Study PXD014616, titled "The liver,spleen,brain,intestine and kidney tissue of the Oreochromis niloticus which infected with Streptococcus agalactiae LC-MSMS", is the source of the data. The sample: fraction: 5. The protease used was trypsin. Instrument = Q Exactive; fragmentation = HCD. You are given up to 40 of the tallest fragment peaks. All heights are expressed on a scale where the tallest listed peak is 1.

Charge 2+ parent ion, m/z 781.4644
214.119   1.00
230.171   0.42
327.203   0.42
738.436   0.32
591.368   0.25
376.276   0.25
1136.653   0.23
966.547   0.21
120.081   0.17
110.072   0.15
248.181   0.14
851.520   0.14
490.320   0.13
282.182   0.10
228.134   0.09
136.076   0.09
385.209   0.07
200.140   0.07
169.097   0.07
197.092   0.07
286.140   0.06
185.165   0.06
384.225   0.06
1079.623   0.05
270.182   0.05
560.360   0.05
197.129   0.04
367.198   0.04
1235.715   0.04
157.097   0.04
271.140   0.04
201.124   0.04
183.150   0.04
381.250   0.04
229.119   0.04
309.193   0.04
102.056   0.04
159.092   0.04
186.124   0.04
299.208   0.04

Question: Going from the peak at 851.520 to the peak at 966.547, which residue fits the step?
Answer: The match is aspartate (D): gap 115.027, residue mass 115.027.

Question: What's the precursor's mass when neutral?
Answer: 1560.914 Da; that is (m/z − 1.00728) times 2.

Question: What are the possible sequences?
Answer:
1. VNLVGIDIFTNK(+229.16) - 0.99

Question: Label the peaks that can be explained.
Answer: F immonium 120.08, int. VG 157.10, a2 186.12, b2-NH3 197.09, int. NL-CO 200.14, int. ID-CO 201.12, b2 214.12, int. NL 228.13, int. ID 229.12, tag ion 230.17, int. LVG 270.18, int. GID 286.14, a3 299.21, b3-H2O 309.19, b3 327.20, y1 376.28, int. NLVG 384.23, int. VGID 385.21, y2 490.32, y3 591.37, y4 738.44, y5 851.52, y6 966.55, y7 1079.62, y8 1136.65, y9 1235.72

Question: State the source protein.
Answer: Eukaryotic translation initiation factor 5A (eif5a, I3KRW9), residues 57 to 68.